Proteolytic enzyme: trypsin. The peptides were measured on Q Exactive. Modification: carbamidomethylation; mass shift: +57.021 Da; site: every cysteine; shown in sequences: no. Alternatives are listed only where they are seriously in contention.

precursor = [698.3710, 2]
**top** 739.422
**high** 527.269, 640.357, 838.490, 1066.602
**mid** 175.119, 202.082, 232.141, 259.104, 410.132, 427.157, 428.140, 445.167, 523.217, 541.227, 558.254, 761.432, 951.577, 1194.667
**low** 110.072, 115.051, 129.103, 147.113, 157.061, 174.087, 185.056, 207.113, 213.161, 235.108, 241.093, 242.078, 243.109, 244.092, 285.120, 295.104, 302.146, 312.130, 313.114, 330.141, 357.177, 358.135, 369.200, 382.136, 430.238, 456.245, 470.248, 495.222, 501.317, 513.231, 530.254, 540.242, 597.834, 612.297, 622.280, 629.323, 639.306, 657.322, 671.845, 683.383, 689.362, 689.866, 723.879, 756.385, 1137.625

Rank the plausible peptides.
SNGADLVVLGTHGR (99%)

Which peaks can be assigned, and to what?
m/z 110.07: imm(H)
m/z 174.09: a2
m/z 175.12: y1
m/z 185.06: b2-NH3
m/z 202.08: b2
m/z 213.16: int. LV
m/z 232.14: y2
m/z 241.09: b3-H2O
m/z 242.08: b3-NH3
m/z 243.11: int. NGA
m/z 244.09: int. GAD
m/z 259.10: b3
m/z 302.15: a4
m/z 312.13: b4-H2O
m/z 313.11: b4-NH3
m/z 330.14: b4
m/z 357.18: int. GADL
m/z 358.14: int. NGAD
m/z 369.20: y3
m/z 427.16: b5-H2O
m/z 428.14: b5-NH3
m/z 445.17: b5
m/z 470.25: y4
m/z 527.27: y5
m/z 530.25: a6
m/z 540.24: b6-H2O
m/z 541.23: b6-NH3
m/z 558.25: b6
m/z 597.83: y12²⁺
m/z 629.32: a7
m/z 639.31: b7-H2O
m/z 640.36: y6
m/z 657.32: b7
m/z 689.36: p-H2O²⁺
m/z 689.87: p-H2O²⁺ M+1
m/z 739.42: y7
m/z 756.39: b8
m/z 838.49: y8
m/z 951.58: y9
m/z 1066.60: y10
m/z 1194.67: y12

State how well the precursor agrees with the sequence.
The deviation from the calculated m/z of 698.3706 is +0.6 ppm.

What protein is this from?
Universal stress family protein (C7S16_6203, A0AAW9CMM7, Burkholderia thailandensis), residues 150 to 163.

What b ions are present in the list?
b2, b3, b4, b5, b6, b7 and b8.